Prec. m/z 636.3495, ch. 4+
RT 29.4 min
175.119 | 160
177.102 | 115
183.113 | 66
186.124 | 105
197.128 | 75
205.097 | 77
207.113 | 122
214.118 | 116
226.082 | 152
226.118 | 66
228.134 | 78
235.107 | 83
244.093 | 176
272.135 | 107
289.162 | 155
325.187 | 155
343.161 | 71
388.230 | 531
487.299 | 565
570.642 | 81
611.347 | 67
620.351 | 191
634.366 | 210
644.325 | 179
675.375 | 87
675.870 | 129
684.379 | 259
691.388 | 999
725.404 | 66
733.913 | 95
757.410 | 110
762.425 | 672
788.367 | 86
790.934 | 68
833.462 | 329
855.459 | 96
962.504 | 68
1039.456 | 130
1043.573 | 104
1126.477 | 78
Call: [Carbamidomethyl]-KISEEIGKTPVQVNEAAGFVVNR, 55%; or K[Carbamidomethyl]ISEEIGKTPVQVNEAAGFVVNR, 30%
Fragment assignments for the first candidate:
y1: 175.119
y2: 289.162
y3: 388.230
y4: 487.299
y5: 634.366
y6: 691.388
y7: 762.425
y8: 833.462
y9: 962.504
b1: 186.124
b5: 644.325
b6: 757.410
b9: 1043.573
b11++: 620.351
b12++: 684.379
b13++: 733.913
b14++: 790.934
b15++: 855.459
b15+++: 570.642
y2-NH3: 272.135
b11-H2O++: 611.347
b12-H2O++: 675.375
b12-NH3++: 675.870
b13-NH3++: 725.404
GF-CO internal: 177.102
PV internal: 197.128
GF internal: 205.097
VN internal: 214.118
NE-H2O internal: 226.082
VQ internal: 228.134
NE internal: 244.093
PVQ internal: 325.187
VNE internal: 343.161

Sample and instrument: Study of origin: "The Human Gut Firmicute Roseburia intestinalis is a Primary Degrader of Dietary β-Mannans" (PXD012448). The sample analysed here came from Roseburia intestinalis L1-82. Conditions of this sample: strain: L1-82; genome: PRJNA30005; medium: YCFA with 0.5% acetylated galactoglucomannan; time: mid-exponential phase. Proteins were cut into peptides with trypsin. How were the spectra acquired? On Q Exactive, using HCD.